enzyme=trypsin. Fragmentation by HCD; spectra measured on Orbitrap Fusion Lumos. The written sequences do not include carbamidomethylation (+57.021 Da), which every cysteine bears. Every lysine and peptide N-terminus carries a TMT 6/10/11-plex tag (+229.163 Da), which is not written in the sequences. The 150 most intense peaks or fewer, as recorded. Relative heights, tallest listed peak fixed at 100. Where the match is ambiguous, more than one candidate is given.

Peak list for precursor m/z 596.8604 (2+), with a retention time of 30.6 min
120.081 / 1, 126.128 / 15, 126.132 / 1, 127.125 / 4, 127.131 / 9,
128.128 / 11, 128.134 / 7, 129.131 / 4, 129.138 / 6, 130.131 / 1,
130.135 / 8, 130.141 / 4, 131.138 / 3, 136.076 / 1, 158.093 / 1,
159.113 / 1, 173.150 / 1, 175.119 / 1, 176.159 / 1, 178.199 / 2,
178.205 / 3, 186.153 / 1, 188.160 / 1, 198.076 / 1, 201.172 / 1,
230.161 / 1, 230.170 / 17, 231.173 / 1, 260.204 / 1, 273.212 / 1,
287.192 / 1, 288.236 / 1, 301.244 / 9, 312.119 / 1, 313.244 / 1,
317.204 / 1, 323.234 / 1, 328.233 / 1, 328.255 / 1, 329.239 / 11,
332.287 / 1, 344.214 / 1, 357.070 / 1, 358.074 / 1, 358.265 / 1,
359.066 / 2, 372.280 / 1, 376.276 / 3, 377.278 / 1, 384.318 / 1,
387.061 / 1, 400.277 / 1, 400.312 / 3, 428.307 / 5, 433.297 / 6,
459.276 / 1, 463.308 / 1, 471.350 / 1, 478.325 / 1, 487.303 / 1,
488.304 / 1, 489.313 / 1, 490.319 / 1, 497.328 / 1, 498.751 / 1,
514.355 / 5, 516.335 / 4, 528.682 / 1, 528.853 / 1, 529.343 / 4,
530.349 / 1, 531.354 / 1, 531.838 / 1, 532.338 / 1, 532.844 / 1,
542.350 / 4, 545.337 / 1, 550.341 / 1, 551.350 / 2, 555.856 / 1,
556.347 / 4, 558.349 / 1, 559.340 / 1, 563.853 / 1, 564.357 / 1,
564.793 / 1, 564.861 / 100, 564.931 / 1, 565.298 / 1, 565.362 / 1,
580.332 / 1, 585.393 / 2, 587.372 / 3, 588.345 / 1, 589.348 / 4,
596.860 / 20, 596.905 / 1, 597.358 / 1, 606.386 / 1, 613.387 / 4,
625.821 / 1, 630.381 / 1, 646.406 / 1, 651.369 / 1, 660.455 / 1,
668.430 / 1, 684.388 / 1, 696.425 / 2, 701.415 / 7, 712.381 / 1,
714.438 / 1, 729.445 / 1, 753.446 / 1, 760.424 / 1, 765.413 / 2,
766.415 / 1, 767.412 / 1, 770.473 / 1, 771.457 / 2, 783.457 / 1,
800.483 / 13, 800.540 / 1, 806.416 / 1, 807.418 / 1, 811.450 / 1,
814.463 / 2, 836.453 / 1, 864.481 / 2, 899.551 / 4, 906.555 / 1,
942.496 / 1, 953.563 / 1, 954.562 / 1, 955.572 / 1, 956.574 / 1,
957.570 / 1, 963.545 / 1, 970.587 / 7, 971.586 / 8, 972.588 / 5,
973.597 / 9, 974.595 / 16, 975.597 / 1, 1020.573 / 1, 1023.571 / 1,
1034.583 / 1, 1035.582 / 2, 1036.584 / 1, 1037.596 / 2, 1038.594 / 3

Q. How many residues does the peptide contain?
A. 7 residues long.

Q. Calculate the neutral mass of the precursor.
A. The calculation (m/z − 1.00728) × 2 returns 1191.706 Da.

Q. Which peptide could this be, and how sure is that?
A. VVNAM(+15.99)GK - 99%

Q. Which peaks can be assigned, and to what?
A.
m/z 564.861: prec-CH4SO^2+
m/z 596.860: prec^2+
m/z 230.170: intact tag
m/z 126.128: tag reporter
m/z 800.483: y6-CH4SO
m/z 128.128: tag reporter
m/z 329.239: b1
m/z 127.131: tag reporter
m/z 301.244: a1
m/z 130.135: tag reporter
m/z 701.415: y5-CH4SO
m/z 128.134: tag reporter
m/z 129.138: tag reporter
m/z 433.297: y2
m/z 428.307: b2
m/z 514.355: a3
m/z 542.350: b3
m/z 516.335: y3-CH4SO
m/z 127.125: tag reporter
m/z 613.387: b4
m/z 130.141: tag reporter
m/z 129.131: tag reporter
m/z 376.276: y1
m/z 587.372: y4-CH4SO
m/z 131.138: tag reporter
m/z 400.312: a2
m/z 864.481: y6
m/z 696.425: b5-CH4SO
m/z 765.413: y5
m/z 585.393: a4
m/z 565.362: prec-CH4SO^2+ M+1
m/z 753.446: b6-CH4SO
m/z 651.369: y4
m/z 588.345: prec-NH3^2+
m/z 597.358: prec^2+ M+1
m/z 760.424: b5
m/z 766.415: y5 M+1
m/z 767.412: y5 M+2
m/z 126.132: tag reporter
m/z 130.131: tag reporter
m/z 377.278: y1 M+1
m/z 358.265: y1-H2O
m/z 580.332: y3
m/z 231.173: intact tag M+1

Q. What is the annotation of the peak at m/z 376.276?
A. The peak at m/z 376.276 is y1: the last residue (K), charge 1+.

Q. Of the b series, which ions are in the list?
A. b1, b2, b3, b4 and b5.